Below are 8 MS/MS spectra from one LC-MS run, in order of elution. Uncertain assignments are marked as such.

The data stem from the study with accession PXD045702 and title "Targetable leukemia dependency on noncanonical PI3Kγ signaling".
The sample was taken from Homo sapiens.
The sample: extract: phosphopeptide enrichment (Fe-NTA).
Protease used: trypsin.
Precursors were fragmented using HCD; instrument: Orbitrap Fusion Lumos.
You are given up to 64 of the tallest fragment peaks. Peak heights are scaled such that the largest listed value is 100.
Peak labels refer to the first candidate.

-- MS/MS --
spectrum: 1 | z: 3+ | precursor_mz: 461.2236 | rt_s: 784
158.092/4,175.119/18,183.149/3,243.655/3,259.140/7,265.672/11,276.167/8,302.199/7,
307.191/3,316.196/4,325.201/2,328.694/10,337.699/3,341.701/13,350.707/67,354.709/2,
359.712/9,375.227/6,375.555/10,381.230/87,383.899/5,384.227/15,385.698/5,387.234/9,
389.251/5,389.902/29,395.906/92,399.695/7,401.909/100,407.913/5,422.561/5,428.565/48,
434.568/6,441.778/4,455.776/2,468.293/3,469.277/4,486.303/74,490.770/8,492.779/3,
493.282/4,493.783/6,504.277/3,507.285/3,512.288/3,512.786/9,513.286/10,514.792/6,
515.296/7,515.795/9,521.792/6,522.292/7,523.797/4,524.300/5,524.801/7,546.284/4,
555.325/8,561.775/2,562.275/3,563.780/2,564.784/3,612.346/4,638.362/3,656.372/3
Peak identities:
175.119: y1 +R
276.167: y2 +T
389.251: y3 +I
486.303: y4 +P
243.655: y4^2
158.092: y1-NH3
259.140: y2-NH3
468.293: y4-H2O
469.277: y4-NH3
555.325: y5-H3PO4
656.372: y6-H3PO4
328.694: y6-H3PO4^2
265.672: b2-H3PO4^2
316.196: b3-H3PO4^2
399.695: b4-H3PO4^2
428.565: precursor-H3PO4^3
Putative IDs: {"(tmtpro)-S(ph)RTS(ph)PITR": "98%"}
Modifications: a TMTpro tag on the N-terminus, phosphorylation on S1 and phosphorylation on S4
Formula: C45[13C]7H95N15[15N]2O22P2
Explained intensity: 26%
Bonds covered: 4 of 7
Organism: Homo sapiens
Observed mass: 1380.649 Da

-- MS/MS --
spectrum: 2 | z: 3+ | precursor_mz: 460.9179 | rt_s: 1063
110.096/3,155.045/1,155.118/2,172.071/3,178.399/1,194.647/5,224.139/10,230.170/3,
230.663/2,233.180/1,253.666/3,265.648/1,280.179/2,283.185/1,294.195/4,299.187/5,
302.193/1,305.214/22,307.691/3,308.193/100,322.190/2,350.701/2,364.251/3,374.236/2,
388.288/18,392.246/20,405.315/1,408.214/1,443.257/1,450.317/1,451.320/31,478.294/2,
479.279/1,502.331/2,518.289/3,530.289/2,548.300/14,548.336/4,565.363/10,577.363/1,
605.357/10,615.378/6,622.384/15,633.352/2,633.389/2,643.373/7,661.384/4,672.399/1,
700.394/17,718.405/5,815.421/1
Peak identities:
451.320: y1 +K(tmtpro)
565.363: y2 +N
283.185: y2^2
622.384: y3 +G
392.246: b1 +(tmtpro)-S
479.279: b2 +S
548.336: y2-NH3
605.357: y3-NH3
548.300: b3-H3PO4
661.384: b4-H3PO4
718.405: b5-H3PO4
364.251: a1
305.214: tag ion
Putative IDs: {"(tmtpro)-SSS(ph)LGNK(tmtpro)": "95%"}
Modifications: a TMTpro tag on the N-terminus, phosphorylation on S3 and a TMTpro tag on K7
Formula: C43[13C]14H100N11[15N]4O21P
Explained intensity: 39%
Bonds covered: 5 of 6
Observed mass: 1379.732 Da

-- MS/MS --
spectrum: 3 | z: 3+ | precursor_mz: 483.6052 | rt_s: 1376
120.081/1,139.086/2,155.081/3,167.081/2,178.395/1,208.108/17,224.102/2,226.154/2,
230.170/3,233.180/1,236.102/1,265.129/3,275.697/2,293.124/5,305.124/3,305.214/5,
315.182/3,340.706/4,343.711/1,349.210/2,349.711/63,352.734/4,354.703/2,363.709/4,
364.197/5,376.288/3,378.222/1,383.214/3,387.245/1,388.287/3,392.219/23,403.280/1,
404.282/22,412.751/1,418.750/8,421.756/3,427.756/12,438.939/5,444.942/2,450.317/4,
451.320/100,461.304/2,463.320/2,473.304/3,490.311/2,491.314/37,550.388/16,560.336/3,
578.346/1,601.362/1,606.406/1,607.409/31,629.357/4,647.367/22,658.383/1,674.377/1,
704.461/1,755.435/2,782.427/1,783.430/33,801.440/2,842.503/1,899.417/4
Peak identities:
451.320: y1 +K(tmtpro)
550.388: y2 +V
275.697: y2^2
607.409: y3 +G
704.461: y4 +P
352.734: y4^2
404.282: b1 +(tmtpro)-V
491.314: b2 +S
578.346: b3 +S
899.417: b6 +S(ph)PG
387.245: y5-H3PO4^2
473.304: b2-H2O
560.336: b3-H2O
647.367: b4-H3PO4
801.440: b6-H3PO4
376.288: a1
463.320: a2
155.081: internal-PG
305.214: tag ion
Putative IDs: {"(tmtpro)-VSSS(ph)PGVK(tmtpro)": "99%"}
Modifications: a TMTpro tag on the N-terminus, phosphorylation on S4 and a TMTpro tag on K8
Formula: C48[13C]14H108N11[15N]4O21P
Explained intensity: 52%
Bonds covered: 7 of 7
Organism: Homo sapiens
Observed mass: 1447.794 Da

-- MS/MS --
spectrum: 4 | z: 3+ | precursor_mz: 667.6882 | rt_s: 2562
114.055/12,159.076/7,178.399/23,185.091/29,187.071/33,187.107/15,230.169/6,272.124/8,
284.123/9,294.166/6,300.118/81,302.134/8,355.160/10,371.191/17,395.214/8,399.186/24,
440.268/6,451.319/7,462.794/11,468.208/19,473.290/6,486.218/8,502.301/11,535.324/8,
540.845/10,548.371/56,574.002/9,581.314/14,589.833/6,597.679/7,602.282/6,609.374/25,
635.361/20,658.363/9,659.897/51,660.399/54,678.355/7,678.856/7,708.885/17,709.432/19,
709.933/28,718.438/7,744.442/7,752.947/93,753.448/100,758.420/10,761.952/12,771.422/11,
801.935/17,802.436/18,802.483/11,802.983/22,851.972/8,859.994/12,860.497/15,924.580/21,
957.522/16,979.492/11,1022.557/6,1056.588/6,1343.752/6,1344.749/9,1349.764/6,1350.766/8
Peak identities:
451.319: y1 +K(tmtpro)
548.371: y2 +P
1022.557: y6
589.833: y7^2 +R
658.363: y8^2 +H
708.885: y9^2 +T
758.420: y10^2 +V
801.935: y11^2 +S
114.055: b1 +(ac)-A
185.091: b2 +A
300.118: b3 +D
399.186: b4 +V
486.218: b5 +S
979.492: b9
924.580: y6-H3PO4
462.794: y6-H3PO4^2
540.845: y7-H3PO4^2
581.314: y7-NH3^2
609.374: y8-H3PO4^2
659.897: y9-H3PO4^2
709.432: y10-H3PO4^2
752.947: y11-H3PO4^2
802.483: y12-H3PO4^2
859.994: y13-H3PO4^2
468.208: b5-H2O
678.355: b13-H3PO4^2
272.124: a3
371.191: a4
159.076: internal-AD-CO
187.071: internal-AD
187.107: internal-VS
284.123: internal-DVS-H2O
294.166: internal-HR
302.134: internal-DVS
395.214: internal-THR
660.399: y9-H3PO4^2 13C
678.856: b13-H3PO4^2 13C
709.933: y10-H3PO4^2 13C
753.448: y11-H3PO4^2 13C
802.436: y11^2 13C
860.497: y13-H3PO4^2 13C
Putative IDs: {"(ac)-AADVSVTHRPPLS(ph)PK(tmtpro)": "99%"}
Modifications: acetylation on the N-terminus, phosphorylation on S13 and a TMTpro tag on K15
Formula: C79[13C]7H143N22[15N]2O28P
Explained intensity: 80%
Bonds covered: 11 of 14
Organism: Homo sapiens
Observed mass: 2000.043 Da

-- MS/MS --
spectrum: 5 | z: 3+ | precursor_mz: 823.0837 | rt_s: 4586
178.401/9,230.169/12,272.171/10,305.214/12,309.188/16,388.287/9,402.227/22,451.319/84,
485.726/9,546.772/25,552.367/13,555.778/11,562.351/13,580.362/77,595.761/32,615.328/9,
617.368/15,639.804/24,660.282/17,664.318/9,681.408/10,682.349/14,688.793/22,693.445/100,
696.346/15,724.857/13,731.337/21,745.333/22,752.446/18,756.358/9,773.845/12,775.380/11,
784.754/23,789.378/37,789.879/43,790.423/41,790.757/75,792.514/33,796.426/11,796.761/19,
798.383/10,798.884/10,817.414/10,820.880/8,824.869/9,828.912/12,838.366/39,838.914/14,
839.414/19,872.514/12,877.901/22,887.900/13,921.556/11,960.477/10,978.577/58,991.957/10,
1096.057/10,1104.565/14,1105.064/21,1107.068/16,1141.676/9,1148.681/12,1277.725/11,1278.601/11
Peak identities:
451.319: y1 +K(tmtpro)
580.362: y2 +E
693.445: y3 +L
792.514: y4 +V
921.556: y5 +E
978.577: y6 +G
1148.681: y8 +GI
1277.725: y9 +E
595.761: b7^2
660.282: b8^2 +E
688.793: b9^2 +G
745.333: b10^2 +I
773.845: b11^2 +G
838.366: b12^2 +E
887.900: b13^2 +V
562.351: y2-H2O
617.368: b3-H3PO4
309.188: b3-H3PO4^2
402.227: b4-H3PO4^2
485.726: b5-H2O^2
546.772: b7-H3PO4^2
1278.601: b9-H3PO4
639.804: b9-H3PO4^2
696.346: b10-H3PO4^2
724.857: b11-H3PO4^2
789.378: b12-H3PO4^2
838.914: b13-H3PO4^2
790.423: precursor-H3PO4^3
817.414: precursor-NH3^3
305.214: tag ion
789.879: b12-H3PO4^2 13C
790.757: precursor-H3PO4^3 13C
839.414: b13-H3PO4^2 13C
Putative IDs: {"(tmtpro)-RSS(ph)WSSDEGIGEVLEK(tmtpro)": "65%", "(tmtpro)-RS(ph)SWSSDEGIGEVLEK(tmtpro)": "35%"}
Organism: Homo sapiens
Observed mass: 2466.229 Da

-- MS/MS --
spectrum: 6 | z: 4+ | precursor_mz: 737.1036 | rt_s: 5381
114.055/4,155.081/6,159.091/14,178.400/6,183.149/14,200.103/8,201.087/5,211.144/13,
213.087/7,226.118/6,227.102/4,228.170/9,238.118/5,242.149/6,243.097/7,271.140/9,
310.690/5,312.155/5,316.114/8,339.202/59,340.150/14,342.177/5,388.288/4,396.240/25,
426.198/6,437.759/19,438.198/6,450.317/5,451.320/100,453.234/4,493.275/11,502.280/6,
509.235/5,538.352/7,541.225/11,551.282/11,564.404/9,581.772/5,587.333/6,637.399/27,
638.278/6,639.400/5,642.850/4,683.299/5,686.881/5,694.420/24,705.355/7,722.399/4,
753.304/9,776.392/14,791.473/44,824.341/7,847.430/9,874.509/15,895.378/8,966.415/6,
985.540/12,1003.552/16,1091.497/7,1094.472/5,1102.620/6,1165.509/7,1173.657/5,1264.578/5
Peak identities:
451.320: y1 +K(tmtpro)
637.399: y2 +W
694.420: y3 +G
791.473: y4 +P
396.240: y4^2
114.055: b1 +(ac)-A
243.097: b2 +E
340.150: b3 +P
453.234: b4 +L
310.690: y2-NH3^2
339.202: y3-NH3^2
874.509: y5-H3PO4
437.759: y5-H3PO4^2
1003.552: y6-H3PO4
502.280: y6-H3PO4^2
1102.620: y7-H3PO4
1173.657: y8-H3PO4
587.333: y8-H3PO4^2
686.881: y10-H3PO4^2
722.399: y11-H3PO4^2
312.155: a3
155.081: internal-PG
183.149: internal-PL-CO
200.103: internal-AQ
201.087: internal-AE
211.144: internal-PL
213.087: internal-PD
226.118: internal-QP
227.102: internal-EP
242.149: internal-LQ
271.140: internal-AAQ
316.114: internal-AED
342.177: internal-AAAQ
426.198: internal-PGAAE
438.198: internal-QPDP
509.235: internal-PDPGAA
541.225: internal-PGAAED
551.282: internal-PLQPD
159.091: immonium W
Putative IDs: {"(ac)-AEPLQPDPGAAEDAAAQAVET(ph)PGWK(tmtpro)": "99%"}
Modifications: acetylation on the N-terminus, phosphorylation on T21 and a TMTpro tag on K25
Formula: C120[13C]7H195N30[15N]2O46P
Explained intensity: 75%
Bonds covered: 8 of 24
Organism: Homo sapiens
Observed mass: 2944.385 Da

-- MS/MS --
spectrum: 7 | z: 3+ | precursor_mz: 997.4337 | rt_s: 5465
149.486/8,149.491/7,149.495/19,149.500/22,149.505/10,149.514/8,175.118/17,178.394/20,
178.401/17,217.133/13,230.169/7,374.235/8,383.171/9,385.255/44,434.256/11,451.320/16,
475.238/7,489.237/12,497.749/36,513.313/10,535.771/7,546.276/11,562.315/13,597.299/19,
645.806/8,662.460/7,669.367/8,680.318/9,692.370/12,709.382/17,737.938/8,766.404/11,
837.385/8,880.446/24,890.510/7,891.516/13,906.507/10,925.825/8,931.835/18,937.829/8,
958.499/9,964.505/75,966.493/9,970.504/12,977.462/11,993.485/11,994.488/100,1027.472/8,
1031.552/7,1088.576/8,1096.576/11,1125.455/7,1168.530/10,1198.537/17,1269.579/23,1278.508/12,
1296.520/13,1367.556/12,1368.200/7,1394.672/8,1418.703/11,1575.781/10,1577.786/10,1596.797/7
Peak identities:
175.118: y1 +R
385.255: y3 +PL
513.313: y4 +Q
680.318: y5 +S(ph)
434.256: b1 +(tmtpro)-E
562.315: b2 +Q
709.382: b3 +F
766.404: b4 +G
880.446: b5 +N
994.488: b6 +N
1596.797: b12
669.367: y6-H3PO4
1125.455: y10-H3PO4
1296.520: y12-H3PO4
1367.556: y13-H3PO4
977.462: b6-NH3
1394.672: b10-H2O
966.493: a6
Putative IDs: {"(tmtpro)-EQFGNNPFSSLAGNSDS(ph)SSS(ph)QPLR": "30%", "(tmtpro)-EQFGNNPFSSLAGNSDSS(ph)SS(ph)QPLR": "30%", "(tmtpro)-EQFGNNPFSSLAGNSDSS(ph)S(ph)SQPLR": "15%", "(tmtpro)-EQFGNNPFSSLAGNSDS(ph)SS(ph)SQPLR": "10%"}
Observed mass: 2989.279 Da

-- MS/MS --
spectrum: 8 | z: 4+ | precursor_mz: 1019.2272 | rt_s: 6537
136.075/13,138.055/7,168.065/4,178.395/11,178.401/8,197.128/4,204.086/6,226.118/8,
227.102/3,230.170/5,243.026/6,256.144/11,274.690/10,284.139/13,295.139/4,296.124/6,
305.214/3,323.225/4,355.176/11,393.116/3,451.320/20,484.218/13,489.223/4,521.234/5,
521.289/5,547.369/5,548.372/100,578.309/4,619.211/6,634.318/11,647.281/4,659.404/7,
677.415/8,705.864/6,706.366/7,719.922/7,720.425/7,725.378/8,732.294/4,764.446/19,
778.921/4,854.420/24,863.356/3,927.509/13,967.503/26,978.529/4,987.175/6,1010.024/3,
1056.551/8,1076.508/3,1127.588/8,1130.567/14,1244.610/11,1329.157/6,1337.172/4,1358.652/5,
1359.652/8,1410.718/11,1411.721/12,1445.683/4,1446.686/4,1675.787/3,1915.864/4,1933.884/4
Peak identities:
451.320: y1 +K(tmtpro)
548.372: y2 +P
274.690: y2^2
677.415: y3 +E
764.446: y4 +S
927.509: y5 +Y
1056.551: y6 +E
1127.588: y7 +A
1410.718: y9 +PW
705.864: y9^2
521.289: b2 +(tmtpro)-SE
578.309: b3 +G
725.378: b4 +F
854.420: b5 +E
967.503: b6 +L
1130.567: b7 +Y
1244.610: b8 +N
1358.652: b9 +N
1445.683: b10 +S
659.404: y3-H2O
1915.864: b15-NH3
226.118: internal-PQ
227.102: internal-PE
256.144: internal-PW-CO
284.139: internal-PW
355.176: internal-PWA
393.116: internal-S(ph)PQ
484.218: internal-PWAE
619.211: internal-PES(ph)PQ
647.281: internal-PWAEY
732.294: internal-PES(ph)PQL
136.075: immonium Y
305.214: tag ion
706.366: y9^2 13C
1359.652: b9 13C
1411.721: y9 13C
1446.686: b10 13C
Putative IDs: {"(tmtpro)-SEGFELYNNSTQNGSPES(ph)PQLPWAEYSEPK(tmtpro)": "55%", "(tmtpro)-SEGFELYNNSTQNGS(ph)PESPQLPWAEYSEPK(tmtpro)": "40%"}
Organism: Homo sapiens
Observed mass: 4072.880 Da